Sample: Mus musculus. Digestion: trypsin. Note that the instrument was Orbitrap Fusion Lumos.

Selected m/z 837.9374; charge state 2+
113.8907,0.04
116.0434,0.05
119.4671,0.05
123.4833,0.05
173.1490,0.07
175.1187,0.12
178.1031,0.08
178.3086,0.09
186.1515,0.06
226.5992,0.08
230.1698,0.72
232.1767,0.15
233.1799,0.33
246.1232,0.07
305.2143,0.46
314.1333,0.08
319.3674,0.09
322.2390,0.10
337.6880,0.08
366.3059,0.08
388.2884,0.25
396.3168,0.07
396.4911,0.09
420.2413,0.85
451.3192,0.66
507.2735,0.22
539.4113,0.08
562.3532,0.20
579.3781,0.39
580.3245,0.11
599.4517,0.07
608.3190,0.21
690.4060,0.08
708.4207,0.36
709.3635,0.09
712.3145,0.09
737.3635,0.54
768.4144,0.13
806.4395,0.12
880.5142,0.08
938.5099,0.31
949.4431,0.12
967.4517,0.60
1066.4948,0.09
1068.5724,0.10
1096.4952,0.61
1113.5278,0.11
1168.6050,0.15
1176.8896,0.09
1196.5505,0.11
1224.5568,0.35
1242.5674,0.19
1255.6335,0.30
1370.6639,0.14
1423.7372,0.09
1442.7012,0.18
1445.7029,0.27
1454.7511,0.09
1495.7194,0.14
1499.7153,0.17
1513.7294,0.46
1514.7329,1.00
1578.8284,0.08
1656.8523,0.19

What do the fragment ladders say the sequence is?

Given a precursor m/z of 837.9374 and a charge of 2+, the neutral mass equals 1673.860 Da.

y series, C-terminal end first, starting from the mass of water plus a proton (19.018):
y1 451.3192: +432.3014 = K(+304.21)
y2 579.3781: +128.0589 = Q
y3 708.4207: +129.0426 = E
y5 938.5099: +230.0892 = perhaps E + T, or M + V (order unknown)
y7 1168.6050: +230.0951 = perhaps E + T, or M + V (order unknown)
y8 1255.6335: +87.0285 = S
Between the last y ion and the whole peptide (MH+): 419.23 = D with the terminal +304.21

Series: b; read from: N-terminus; start: a proton (1.007):
b1 420.2413: +419.2340 = D with the terminal +304.21
b2 507.2735: +87.0322 = S
b3 608.3190: +101.0455 = T
b4 737.3635: +129.0445 = E
b6 967.4517: +230.0882 = perhaps E + T (order unknown)
b7 1096.4952: +129.0435 = E
b8 1224.5568: +128.0616 = Q
From the end of the b ladder to the whole peptide (MH+, less water): 432.30 = K(+304.21)

Reading, N- to C-terminus: [+304.2071]-DSTE[gap 230.0882]EQK[+304.2071] (unresolved stretches are given as masses).

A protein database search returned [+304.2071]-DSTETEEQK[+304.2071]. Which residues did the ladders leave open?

Gap 230.0882 -> TE (230.090)
Its calculated mass is 1673.861 Da, and the precursor gives 1673.860.

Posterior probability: 99%
Annotation:
ion	m/z
cleaved tag	305.2143
b1	420.2413
y1	451.3192
b2	507.2735
y2-NH3	562.3532
y2	579.3781
a3	580.3245
b3	608.3190
y3-H2O	690.4060
y3	708.4207
a4	709.3635
b4	737.3635
y5	938.5099
b6-H2O	949.4431
b6	967.4517
b7	1096.4952
y7	1168.6050
b8	1224.5568
y8	1255.6335